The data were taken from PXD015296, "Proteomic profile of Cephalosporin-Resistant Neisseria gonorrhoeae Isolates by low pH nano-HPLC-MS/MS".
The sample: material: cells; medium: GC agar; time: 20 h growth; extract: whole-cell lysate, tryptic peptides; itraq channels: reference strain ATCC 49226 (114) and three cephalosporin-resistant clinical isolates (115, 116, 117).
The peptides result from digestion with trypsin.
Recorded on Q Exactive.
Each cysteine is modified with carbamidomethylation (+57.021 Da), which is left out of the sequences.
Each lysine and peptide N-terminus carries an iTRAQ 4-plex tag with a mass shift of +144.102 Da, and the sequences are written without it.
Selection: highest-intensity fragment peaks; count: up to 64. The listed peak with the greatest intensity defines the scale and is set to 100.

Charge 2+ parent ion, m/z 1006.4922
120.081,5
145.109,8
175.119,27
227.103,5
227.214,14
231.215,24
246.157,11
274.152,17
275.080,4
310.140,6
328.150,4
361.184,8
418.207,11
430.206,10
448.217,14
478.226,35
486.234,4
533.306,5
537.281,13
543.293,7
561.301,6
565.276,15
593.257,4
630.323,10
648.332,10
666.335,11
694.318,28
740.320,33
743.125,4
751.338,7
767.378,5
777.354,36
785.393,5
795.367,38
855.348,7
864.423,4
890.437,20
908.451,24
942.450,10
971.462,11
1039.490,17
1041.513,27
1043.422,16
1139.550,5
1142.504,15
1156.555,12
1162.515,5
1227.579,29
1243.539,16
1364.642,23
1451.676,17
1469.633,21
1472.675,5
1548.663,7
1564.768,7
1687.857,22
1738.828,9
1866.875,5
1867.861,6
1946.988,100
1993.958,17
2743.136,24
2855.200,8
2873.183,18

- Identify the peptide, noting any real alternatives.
  ESSLSHADVFECLFAR
Assignment confidence: 0.90

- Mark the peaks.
  1227.58 (y10); 1041.51 (y8); 175.12 (y1); 1364.64 (y11); 1451.68 (y12); 274.15 (b1); 448.22 (b3); 1156.56 (y9); 246.16 (y2); 971.46 (b8); 666.34 (y5); 430.21 (b3-H2O); 648.33 (b5); 630.32 (b5-H2O); 942.45 (y7); 1738.83 (y15); 145.11 (whole tag); 361.18 (b2); 543.29 (b4-H2O); 1564.77 (y13); 561.30 (b4); 767.38 (b6-H2O); 533.31 (a4); 120.08 (imm F); 785.39 (b6); 486.23 (b8^2)

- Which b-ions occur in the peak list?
  b1, b2, b3, b4, b5, b6 and b8.

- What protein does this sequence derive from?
  Nitrogen regulatory protein (ptsN, A0A1D3E547), residues 36 to 51.